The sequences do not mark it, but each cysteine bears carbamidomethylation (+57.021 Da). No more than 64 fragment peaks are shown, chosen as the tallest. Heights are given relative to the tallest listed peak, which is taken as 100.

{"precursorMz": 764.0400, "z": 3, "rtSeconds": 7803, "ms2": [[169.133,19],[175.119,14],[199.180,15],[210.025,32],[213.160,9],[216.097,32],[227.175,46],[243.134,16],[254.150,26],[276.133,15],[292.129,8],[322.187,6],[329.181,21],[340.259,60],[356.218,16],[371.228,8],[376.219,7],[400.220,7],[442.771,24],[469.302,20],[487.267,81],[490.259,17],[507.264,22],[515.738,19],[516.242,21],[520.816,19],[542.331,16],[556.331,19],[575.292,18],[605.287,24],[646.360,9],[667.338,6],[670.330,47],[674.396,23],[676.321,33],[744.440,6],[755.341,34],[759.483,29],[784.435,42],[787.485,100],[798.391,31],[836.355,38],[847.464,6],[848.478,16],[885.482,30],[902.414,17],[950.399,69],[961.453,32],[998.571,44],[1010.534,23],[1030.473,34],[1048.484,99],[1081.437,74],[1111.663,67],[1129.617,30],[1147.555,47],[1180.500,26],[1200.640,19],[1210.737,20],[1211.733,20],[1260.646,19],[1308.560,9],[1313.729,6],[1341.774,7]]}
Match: GAHSTGPFFQLVSYQYGQFR
Confidence: high
Matched intensity: 25% | Backbone bonds with an ion: 11 of 19 | Protein match: START domain-containing protein (C29F5.1, Q18310) | Location: 181-200 | Species: Caenorhabditis elegans | Precursor neutral mass: 2289.098 Da | Residues the ladder does not order: G1-F8, G17-Q18
Fragment assignments: 1048.484: y8, 670.330: y5, 1147.555: y9, 1030.473: b10, 755.341: b8, 961.453: y7, 798.391: y6, 507.264: y4, 516.242: b10^2 13C, 515.738: b10^2, 1260.646: y10, 902.414: b9, 175.119: y1, 322.187: y2

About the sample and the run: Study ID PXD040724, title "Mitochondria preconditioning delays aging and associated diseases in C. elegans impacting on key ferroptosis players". Sample origin: Caenorhabditis elegans. Recorded for this sample: material: whole worms; extract: tryptic digest of worm lysate. Proteolysis was carried out with trypsin. Spectrometer: Q Exactive.